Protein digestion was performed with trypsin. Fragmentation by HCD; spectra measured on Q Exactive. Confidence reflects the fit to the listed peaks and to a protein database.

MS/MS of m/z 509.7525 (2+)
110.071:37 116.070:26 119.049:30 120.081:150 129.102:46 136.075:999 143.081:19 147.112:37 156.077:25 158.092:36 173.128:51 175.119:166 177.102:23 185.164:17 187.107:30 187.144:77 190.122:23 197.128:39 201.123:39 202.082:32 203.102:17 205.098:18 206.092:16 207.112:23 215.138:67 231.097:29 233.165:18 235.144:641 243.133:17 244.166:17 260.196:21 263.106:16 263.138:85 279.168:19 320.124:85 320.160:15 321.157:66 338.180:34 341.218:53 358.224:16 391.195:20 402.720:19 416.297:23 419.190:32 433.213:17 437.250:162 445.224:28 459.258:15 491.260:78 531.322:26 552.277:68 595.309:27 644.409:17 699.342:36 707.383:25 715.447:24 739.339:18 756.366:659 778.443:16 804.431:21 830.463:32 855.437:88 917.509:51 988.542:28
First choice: YVGFDVYR
Probability: 99%
PTMs: none
Chemical formula: C49H67N11O13
Precursor mass error: -1.5 ppm
Order taken from the database: none
Ion assignments: 175.119 y1+, 338.180 y2+, 437.250 y3+, 552.277 y4+, 699.342 y5+, 756.366 y6+, 855.437 y7+, 263.138 b2+, 320.160 b3+, 158.092 y1-NH3+, 321.157 y2-NH3+, 739.339 y6-NH3+, 235.144 a2+, 177.102 GF-CO internal, 205.098 GF internal, 320.124 GFD internal, 419.190 VGFD internal, 120.081 immonium F, 136.075 immonium Y